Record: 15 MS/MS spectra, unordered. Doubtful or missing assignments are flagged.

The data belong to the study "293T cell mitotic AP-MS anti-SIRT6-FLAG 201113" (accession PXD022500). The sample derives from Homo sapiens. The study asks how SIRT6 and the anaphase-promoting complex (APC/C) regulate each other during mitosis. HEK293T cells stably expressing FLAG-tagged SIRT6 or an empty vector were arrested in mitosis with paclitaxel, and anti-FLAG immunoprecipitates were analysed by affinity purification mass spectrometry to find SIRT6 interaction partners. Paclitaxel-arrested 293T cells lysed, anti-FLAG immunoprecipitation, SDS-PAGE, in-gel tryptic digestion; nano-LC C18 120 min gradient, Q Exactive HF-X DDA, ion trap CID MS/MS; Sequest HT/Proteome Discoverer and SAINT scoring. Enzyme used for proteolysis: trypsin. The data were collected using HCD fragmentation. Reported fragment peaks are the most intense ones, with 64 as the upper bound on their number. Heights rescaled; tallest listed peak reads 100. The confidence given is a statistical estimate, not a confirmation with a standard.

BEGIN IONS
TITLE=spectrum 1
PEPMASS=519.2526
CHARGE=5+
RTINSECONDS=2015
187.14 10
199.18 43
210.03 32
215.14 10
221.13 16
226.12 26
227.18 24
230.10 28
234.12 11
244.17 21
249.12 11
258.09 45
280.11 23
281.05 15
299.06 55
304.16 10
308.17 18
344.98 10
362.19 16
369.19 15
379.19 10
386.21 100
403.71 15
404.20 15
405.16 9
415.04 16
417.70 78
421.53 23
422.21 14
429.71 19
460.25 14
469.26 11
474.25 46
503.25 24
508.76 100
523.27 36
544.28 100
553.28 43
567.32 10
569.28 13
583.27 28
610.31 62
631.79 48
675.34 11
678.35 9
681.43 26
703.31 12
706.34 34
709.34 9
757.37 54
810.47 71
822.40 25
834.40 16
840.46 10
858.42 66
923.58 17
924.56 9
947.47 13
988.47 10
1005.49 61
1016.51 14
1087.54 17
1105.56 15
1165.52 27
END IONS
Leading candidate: (cam)-LHNFHQLSAPQPC(cam)FTFSHPNR - low / LH(cam)NFHQLSAPQPC(cam)FTFSHPNR - very low
These differ only in where the modification sits.
Assigned peaks, taking the likeliest candidate:
internal-FT-CO: 221.13
internal-PQ: 226.12
internal-PC(cam)-CO: 230.10
internal-FT: 249.12
internal-PC(cam): 258.09
b2: 308.17
b9+++: 369.19
y6++: 379.19
y3: 386.21
b3-H2O: 404.20
internal-PC(cam)F: 405.16
b6++: 417.70
y10+++: 421.53
y7++: 429.71
b7++: 474.25
y8++: 503.25
b8-H2O++: 508.76
y4: 523.27
b9-H2O++: 544.28
b9++: 553.28
b4: 569.28
y9++: 583.27
y5: 610.31
y10++: 631.79
a5: 678.35
b5: 706.34
y6: 757.37
b6: 834.40
y7: 858.42
y8-NH3: 988.47
y8: 1005.49
b8-H2O: 1016.51
b9-H2O: 1087.54
b9: 1105.56
y9: 1165.52

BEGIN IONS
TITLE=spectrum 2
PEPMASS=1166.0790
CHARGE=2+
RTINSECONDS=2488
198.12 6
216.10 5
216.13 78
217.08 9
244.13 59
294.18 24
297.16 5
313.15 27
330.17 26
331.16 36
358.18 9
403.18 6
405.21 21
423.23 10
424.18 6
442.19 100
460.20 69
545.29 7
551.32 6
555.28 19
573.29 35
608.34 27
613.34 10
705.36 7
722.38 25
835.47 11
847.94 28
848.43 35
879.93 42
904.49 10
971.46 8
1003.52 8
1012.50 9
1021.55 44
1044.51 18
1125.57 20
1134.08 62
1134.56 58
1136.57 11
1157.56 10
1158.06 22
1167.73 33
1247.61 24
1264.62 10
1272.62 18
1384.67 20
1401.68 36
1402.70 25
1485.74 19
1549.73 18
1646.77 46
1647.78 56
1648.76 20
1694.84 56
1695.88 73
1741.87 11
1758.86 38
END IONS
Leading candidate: (cam)-SVSELPIM(ox)HQDWLNGKEFK - moderate
Assigned peaks:
a2: 216.13
internal-SE: 217.08
b2: 244.13
y2: 294.18
b3-H2O: 313.15
internal-SEL: 330.17
b3: 331.16
internal-PIM(ox): 358.18
y3-H2O: 405.21
y3: 423.23
b4-H2O: 442.19
b4: 460.20
a5: 545.29
y4: 551.32
b5-H2O: 555.28
b5: 573.29
y5: 608.34
y6-NH3: 705.36
y6: 722.38
y7: 835.47
y14-CH4SO++: 847.94
y14-CH4SO++ isotope: 848.43
y14++: 879.93
b9-CH4SO: 1003.52
y8: 1021.55
y17++: 1044.51
precursor-CH4SO++: 1134.08
y9: 1136.57
precursor-NH3++: 1157.56
precursor-NH3++ isotope: 1158.06
y10-NH3: 1247.61
y10: 1264.62
y11-NH3: 1384.67
y11: 1401.68
y14: 1758.86

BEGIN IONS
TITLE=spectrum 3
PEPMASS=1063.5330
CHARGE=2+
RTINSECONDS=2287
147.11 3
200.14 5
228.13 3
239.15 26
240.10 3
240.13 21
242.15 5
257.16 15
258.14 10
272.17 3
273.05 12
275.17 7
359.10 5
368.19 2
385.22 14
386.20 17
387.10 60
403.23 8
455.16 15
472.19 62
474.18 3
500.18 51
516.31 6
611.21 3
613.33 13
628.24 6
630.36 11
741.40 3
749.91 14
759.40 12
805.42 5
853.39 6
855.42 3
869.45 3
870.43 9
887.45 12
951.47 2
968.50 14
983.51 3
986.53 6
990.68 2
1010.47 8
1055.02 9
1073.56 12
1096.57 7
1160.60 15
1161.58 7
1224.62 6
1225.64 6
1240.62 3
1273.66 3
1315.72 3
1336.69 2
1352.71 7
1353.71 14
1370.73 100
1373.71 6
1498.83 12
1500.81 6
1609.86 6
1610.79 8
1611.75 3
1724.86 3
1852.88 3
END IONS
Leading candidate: C(pyrocam)ENIQKPLSSVQENIQQK - moderate
Assigned peaks:
y1: 147.11
internal-NI-CO: 200.14
internal-NI: 228.13
internal-IQ: 242.15
y2-H2O: 257.16
y2-NH3: 258.14
b2: 273.05
y2: 275.17
a3: 359.10
y3-H2O: 385.22
y3-NH3: 386.20
b3: 387.10
y3: 403.23
a4: 472.19
b4: 500.18
y4: 516.31
b5-NH3: 611.21
y5-NH3: 613.33
b5: 628.24
y5: 630.36
y13++: 749.91
y6: 759.40
y14-NH3++: 805.42
b7: 853.39
y7-H2O: 869.45
y7-NH3: 870.43
y7: 887.45
y8-H2O: 968.50
y17-NH3++: 983.51
y8: 986.53
precursor-NH3++: 1055.02
y9: 1073.56
y10: 1160.60
y11: 1273.66
y12-H2O: 1352.71
y12-NH3: 1353.71
y12: 1370.73
y13: 1498.83
y14-NH3: 1609.86

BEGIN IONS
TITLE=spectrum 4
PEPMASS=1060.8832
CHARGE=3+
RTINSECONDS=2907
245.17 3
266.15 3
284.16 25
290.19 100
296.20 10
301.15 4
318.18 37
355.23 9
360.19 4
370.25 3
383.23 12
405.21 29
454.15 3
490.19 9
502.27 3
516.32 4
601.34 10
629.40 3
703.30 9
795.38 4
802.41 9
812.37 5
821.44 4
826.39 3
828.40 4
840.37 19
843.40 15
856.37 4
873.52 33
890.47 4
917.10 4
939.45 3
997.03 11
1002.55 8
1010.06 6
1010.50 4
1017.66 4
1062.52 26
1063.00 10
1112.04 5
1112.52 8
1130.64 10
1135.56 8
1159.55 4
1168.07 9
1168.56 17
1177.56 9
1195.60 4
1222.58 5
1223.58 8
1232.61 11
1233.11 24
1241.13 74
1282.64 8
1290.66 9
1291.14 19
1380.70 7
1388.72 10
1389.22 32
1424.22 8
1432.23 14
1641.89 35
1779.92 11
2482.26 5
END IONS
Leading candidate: (cam)-FLSPVVPNYDNVHPNYHKEPFLQQLK - very low
Assigned peaks:
internal-SPV-H2O: 266.15
internal-SPV: 284.16
a2: 290.19
internal-PVV: 296.20
b2: 318.18
y3-H2O: 370.25
internal-SPVV: 383.23
b3: 405.21
internal-PNYD: 490.19
b4: 502.27
y4: 516.32
b5: 601.34
y5: 629.40
internal-PNYDNV: 703.30
y13++: 821.44
y7: 873.52
y8: 1002.55
y9: 1130.64
y18++: 1135.56
y20-NH3++: 1232.61
y20-NH3++ isotope: 1233.11
y20++: 1241.13
y21++: 1290.66
y23++: 1388.72
y23++ isotope: 1389.22
y24++: 1432.23
y13: 1641.89

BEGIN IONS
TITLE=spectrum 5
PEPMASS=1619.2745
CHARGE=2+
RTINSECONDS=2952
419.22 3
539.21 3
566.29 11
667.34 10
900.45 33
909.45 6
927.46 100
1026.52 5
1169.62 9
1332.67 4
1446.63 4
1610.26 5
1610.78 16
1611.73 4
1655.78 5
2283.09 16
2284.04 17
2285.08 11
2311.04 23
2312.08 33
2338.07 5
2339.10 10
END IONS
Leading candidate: ISRVEAEDVGVYYC(cam)AN(deam)LQELPYTFGGGTK - very low / ISRVEAEDVGVYYC(cam)ANLQ(deam)ELPYTFGGGTK - very low / ISRVEAEDVGVYYC(cam)ANLQELPYTFGGGTK with an M+1 precursor - very low
The 1 Da shift has two readings: isotope or deamidation.
Assigned peaks, taking the likeliest candidate:
y5: 419.22
y6: 566.29
y7: 667.34
b8: 900.45
y9-H2O: 909.45
y9: 927.46
precursor-H2O++: 1610.26
precursor-NH3++: 1610.78
y21: 2338.07

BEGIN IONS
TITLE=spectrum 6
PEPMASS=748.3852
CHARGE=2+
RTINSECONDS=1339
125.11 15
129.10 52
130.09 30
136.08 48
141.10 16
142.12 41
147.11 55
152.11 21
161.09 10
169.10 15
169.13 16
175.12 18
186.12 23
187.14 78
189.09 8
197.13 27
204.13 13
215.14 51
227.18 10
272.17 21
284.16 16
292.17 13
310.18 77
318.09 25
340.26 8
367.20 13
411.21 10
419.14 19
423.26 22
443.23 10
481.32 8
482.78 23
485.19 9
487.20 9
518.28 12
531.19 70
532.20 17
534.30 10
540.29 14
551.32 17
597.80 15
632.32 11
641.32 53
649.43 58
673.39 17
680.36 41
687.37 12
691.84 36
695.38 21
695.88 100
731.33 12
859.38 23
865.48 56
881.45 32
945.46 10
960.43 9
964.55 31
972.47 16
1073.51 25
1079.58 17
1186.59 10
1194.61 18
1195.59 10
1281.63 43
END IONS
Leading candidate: LTSDDVK(cam)EQIYK - moderate
Assigned peaks:
y1-H2O: 129.10
y1-NH3: 130.09
imm Y: 136.08
y1: 147.11
internal-TS-CO: 161.09
a2: 187.14
internal-TS: 189.09
b2-H2O: 197.13
b2: 215.14
b3-H2O: 284.16
y2-H2O: 292.17
y2: 310.18
internal-SDD: 318.09
internal-TSDD: 419.14
y3: 423.26
internal-K(cam)EQ: 443.23
y7++: 482.78
y4-NH3: 534.30
y8++: 540.29
y4: 551.32
y9++: 597.80
y10-H2O++: 632.32
y10++: 641.32
y5: 680.36
y11++: 691.84
y6: 865.48
b8: 945.46
y7: 964.55
b9: 1073.51
y8: 1079.58
b10: 1186.59
y9: 1194.61
y10: 1281.63

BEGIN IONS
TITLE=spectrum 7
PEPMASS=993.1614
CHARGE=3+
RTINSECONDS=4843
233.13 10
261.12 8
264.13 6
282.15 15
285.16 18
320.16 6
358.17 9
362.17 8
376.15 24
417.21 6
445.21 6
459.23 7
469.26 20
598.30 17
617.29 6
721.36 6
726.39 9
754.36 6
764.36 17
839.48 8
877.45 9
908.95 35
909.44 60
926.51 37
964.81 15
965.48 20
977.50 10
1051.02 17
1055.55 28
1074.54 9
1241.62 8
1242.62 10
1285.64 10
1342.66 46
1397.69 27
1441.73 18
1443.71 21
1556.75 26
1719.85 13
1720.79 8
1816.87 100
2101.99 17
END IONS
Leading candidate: SPPYTAFLGNLPYDVTE(cam)ESIKEFFR - moderate
Assigned peaks:
internal-PY-CO: 233.13
internal-PY: 261.12
b3-H2O: 264.13
b3: 282.15
internal-LGN: 285.16
internal-TAF: 320.16
internal-PPY: 358.17
internal-PYT: 362.17
internal-PYD: 376.15
a4: 417.21
b4: 445.21
internal-PPYT: 459.23
y3: 469.26
y4: 598.30
b6: 617.29
y11++: 721.36
y5: 726.39
b7: 764.36
y6: 839.48
b8: 877.45
y14++: 908.95
y14++ isotope: 909.44
y7: 926.51
y15++: 965.48
y17++: 1051.02
y8: 1055.55
y9: 1241.62
y9 isotope: 1242.62
y10: 1342.66
y11: 1441.73
y12: 1556.75
y13: 1719.85
y14: 1816.87

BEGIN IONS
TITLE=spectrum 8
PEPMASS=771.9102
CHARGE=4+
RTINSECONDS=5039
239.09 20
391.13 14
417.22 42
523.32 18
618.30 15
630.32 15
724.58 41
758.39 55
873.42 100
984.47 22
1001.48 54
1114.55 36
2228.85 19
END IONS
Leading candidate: ATPLIQAVLGGSLVTC(cam)EFLLQN(deam)GANVNQR - low
Assigned peaks:
internal-TC(cam)E: 391.13
y3: 417.22
internal-PLIQA: 523.32
y5: 630.32
y7: 758.39
y8: 873.42
y9-NH3: 984.47
y9: 1001.48
y10: 1114.55

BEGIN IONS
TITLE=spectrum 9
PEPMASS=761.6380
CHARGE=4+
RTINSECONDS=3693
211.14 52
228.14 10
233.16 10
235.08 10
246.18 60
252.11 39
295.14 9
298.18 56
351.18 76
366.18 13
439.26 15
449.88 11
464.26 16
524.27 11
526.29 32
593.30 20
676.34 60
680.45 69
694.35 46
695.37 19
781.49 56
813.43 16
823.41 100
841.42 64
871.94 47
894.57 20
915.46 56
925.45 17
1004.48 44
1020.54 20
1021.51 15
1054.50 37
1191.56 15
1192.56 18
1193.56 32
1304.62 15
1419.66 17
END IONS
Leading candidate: NHVLETFYPISPIIDLHEC(pam)NIYDVK - moderate
Assigned peaks:
internal-PI: 211.14
internal-NI: 228.14
b2-NH3: 235.08
y2: 246.18
b2: 252.11
internal-PIS: 298.18
b3: 351.18
internal-DLH: 366.18
internal-PIID: 439.26
b4: 464.26
y4: 524.27
b5: 593.30
b6-H2O: 676.34
b6: 694.35
a7: 813.43
y13++: 823.41
b7: 841.42
y14++: 871.94
y15++: 915.46
y7: 925.45
b8: 1004.48
y17++: 1020.54
y8: 1054.50
y9: 1191.56
y9 isotope: 1192.56
y10: 1304.62
y11: 1419.66

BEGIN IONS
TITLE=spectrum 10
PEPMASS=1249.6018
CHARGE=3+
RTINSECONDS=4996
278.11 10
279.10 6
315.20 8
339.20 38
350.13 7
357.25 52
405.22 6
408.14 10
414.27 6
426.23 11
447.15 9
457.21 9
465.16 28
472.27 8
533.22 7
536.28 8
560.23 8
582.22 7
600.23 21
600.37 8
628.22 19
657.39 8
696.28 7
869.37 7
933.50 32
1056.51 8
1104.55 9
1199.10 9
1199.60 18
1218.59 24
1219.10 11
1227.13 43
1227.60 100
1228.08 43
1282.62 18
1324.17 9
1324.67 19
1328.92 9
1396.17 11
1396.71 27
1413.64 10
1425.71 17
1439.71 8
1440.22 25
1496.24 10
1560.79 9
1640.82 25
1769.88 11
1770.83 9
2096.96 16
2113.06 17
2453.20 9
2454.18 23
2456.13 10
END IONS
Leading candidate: GYEDYLQSPLQPLMDNLESQTYEVFEK(cam)DPIK - low / GYEDYLQSPLQPLMDNLESQTYEVFE(cam)KDPIK - very low
These differ only in where the modification sits.
Assigned peaks, taking the likeliest candidate:
internal-PLQ: 339.20
b3: 350.13
y3: 357.25
internal-YED: 408.14
internal-LQSP: 426.23
b4-H2O: 447.15
internal-PLMD: 457.21
b4: 465.16
y4: 472.27
a5: 600.23
b5: 628.22
y5: 657.39
b7: 869.37
y7: 933.50
y17++: 1056.51
y20-NH3++: 1218.59
y21-NH3++: 1282.62
y10: 1324.67
y23++: 1396.17
y11: 1425.71
y24++: 1439.71
y24++ isotope: 1440.22
y13: 1640.82
y14: 1769.88
y20: 2453.20
y20 isotope: 2454.18

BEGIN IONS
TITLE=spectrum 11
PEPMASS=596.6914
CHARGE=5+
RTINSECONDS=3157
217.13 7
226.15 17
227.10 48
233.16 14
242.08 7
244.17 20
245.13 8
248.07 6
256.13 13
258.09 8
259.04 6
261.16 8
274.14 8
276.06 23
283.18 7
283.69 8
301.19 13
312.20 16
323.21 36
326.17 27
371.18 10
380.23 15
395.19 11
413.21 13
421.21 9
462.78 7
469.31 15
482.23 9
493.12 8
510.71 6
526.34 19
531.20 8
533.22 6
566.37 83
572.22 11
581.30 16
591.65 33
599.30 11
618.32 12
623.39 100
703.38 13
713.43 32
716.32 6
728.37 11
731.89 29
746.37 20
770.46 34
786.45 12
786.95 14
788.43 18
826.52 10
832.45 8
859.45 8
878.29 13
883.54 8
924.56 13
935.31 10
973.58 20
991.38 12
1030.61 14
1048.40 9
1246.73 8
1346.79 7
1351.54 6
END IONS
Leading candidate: DC(cam)GC(cam)K(cam)PC(cam)IC(cam)TVPEVSSVFIFPPKPK - low / DC(cam)GC(cam)KPC(cam)IC(cam)TVPE(cam)VSSVFIFPPKPK - very low / DC(cam)GC(cam)KPC(cam)IC(cam)TVPEVSSVFIFPPK(cam)PK - very low
These differ only in where the modification sits.
Assigned peaks, taking the likeliest candidate:
y2-H2O: 226.15
y2: 244.17
a2: 248.07
internal-VSS-H2O: 256.13
internal-VSS: 274.14
b2: 276.06
y5++: 283.69
internal-PPK: 323.21
internal-VPE: 326.17
internal-PC(cam)I: 371.18
internal-PEVS: 413.21
internal-SSVF: 421.21
y4: 469.31
b4: 493.12
internal-PC(cam)IC(cam): 531.20
y5: 566.37
internal-PEVSSV: 599.30
y6: 713.43
y14++: 786.45
y14++ isotope: 786.95
y7: 826.52
b7: 935.31
y8: 973.58
b8: 1048.40
y11: 1246.73

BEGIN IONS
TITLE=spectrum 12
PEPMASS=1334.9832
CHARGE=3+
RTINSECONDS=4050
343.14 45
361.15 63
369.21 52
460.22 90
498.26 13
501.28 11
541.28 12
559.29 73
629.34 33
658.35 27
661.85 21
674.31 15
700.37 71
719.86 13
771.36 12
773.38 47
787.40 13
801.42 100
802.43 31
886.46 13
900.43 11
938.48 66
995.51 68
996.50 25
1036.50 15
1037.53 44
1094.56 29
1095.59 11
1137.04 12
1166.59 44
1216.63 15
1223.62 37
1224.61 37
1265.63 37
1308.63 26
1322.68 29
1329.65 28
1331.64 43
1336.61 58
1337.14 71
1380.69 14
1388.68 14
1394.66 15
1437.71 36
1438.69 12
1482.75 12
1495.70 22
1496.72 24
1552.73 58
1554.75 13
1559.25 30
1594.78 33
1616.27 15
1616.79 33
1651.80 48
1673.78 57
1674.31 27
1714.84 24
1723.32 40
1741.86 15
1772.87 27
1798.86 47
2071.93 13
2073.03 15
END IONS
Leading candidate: VTC(cam)VVVDISKDDPEVQFSWFVDDVEVH(cam)TAQTQPR - high
Assigned peaks:
b3-H2O: 343.14
b3: 361.15
b4: 460.22
y8++: 498.26
y4: 501.28
b5-H2O: 541.28
b5: 559.29
y5: 629.34
b6: 658.35
y11++: 661.85
y6: 700.37
b7: 773.38
y7: 801.42
b8: 886.46
y8: 995.51
y17++: 1036.50
y9: 1094.56
b11: 1216.63
y10: 1223.62
y10 isotope: 1224.61
y11: 1322.68
b12: 1331.64
y22++: 1336.61
y12: 1437.71
b26-H2O++: 1495.70
y13: 1552.73
y26++: 1559.25
y14: 1651.80
y15: 1798.86

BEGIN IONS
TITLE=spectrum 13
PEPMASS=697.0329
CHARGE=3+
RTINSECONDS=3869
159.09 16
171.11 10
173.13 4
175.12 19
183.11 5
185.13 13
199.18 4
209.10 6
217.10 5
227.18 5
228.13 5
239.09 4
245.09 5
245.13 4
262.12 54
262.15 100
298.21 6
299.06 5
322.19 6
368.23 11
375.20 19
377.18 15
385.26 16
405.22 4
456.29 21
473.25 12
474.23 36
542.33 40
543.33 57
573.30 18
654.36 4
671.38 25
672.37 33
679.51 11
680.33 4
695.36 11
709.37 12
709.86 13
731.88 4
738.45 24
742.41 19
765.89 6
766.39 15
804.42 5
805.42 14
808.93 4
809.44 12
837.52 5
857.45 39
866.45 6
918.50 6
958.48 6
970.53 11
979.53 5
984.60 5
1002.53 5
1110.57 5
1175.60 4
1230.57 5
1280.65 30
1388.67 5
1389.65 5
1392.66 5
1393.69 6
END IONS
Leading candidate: FNLLAHLADDLGHVVPN(deam)SR - very high
Assigned peaks:
internal-LG: 171.11
y1: 175.12
internal-LA: 185.13
internal-LL-CO: 199.18
internal-AH: 209.10
internal-LL: 227.18
internal-NL: 228.13
b2-NH3: 245.09
y2-NH3: 245.13
b2: 262.12
y2: 262.15
internal-LLA: 298.21
internal-LAH: 322.19
b3: 375.20
y3: 377.18
y7++: 405.22
y4: 474.23
y5: 573.30
y6-H2O: 654.36
y6: 672.37
b13++: 709.37
b13++ isotope: 709.86
y14++: 765.89
y8: 866.45
y9: 979.53
b10: 1110.57
b12: 1280.65

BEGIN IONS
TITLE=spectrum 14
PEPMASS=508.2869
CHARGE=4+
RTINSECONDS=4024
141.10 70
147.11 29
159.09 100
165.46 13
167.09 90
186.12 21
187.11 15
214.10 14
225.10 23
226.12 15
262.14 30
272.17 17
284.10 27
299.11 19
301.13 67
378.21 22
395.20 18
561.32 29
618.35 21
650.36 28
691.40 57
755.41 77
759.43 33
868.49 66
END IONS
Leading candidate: IWNVHSVLNVLH(cam)SLVDK - very low
Assigned peaks:
y1: 147.11
imm W: 159.09
internal-SV: 187.11
internal-HS: 225.10
y2: 262.14
a2: 272.17
internal-WN: 301.13
y6++: 378.21
internal-LH(cam)S: 395.20
y5: 561.32
y6: 755.41
y13++: 759.43
y7: 868.49

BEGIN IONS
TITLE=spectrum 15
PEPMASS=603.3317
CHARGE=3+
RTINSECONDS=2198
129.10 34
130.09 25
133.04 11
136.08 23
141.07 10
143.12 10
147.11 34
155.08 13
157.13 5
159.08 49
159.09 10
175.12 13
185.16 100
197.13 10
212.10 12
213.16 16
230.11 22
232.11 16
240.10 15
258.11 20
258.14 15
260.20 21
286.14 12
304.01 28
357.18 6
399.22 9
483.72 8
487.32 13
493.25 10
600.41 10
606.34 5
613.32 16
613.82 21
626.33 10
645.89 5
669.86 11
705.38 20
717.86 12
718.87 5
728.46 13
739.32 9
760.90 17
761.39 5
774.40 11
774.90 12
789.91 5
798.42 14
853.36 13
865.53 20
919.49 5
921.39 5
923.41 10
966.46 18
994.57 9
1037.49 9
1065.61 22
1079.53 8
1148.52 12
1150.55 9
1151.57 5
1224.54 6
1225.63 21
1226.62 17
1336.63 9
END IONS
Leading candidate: LVE(cam)ALC(cam)AEHQINLIK - high
Assigned peaks:
y1-H2O: 129.10
y1-NH3: 130.09
imm C(cam): 133.04
y1: 147.11
a2: 185.16
b2: 213.16
internal-E(cam)A-CO: 230.11
internal-E(cam)A-H2O: 240.10
internal-E(cam)A: 258.11
internal-VE(cam)-CO: 258.14
y2: 260.20
internal-VE(cam): 286.14
internal-VE(cam)A: 357.18
b3: 399.22
y4: 487.32
internal-HQIN: 493.25
y5: 600.41
y10++: 613.32
y10++ isotope: 613.82
y11++: 669.86
y12++: 705.38
y6: 728.46
b13++: 774.90
y13++: 798.42
y7: 865.53
y8: 994.57
y9: 1065.61
y10: 1225.63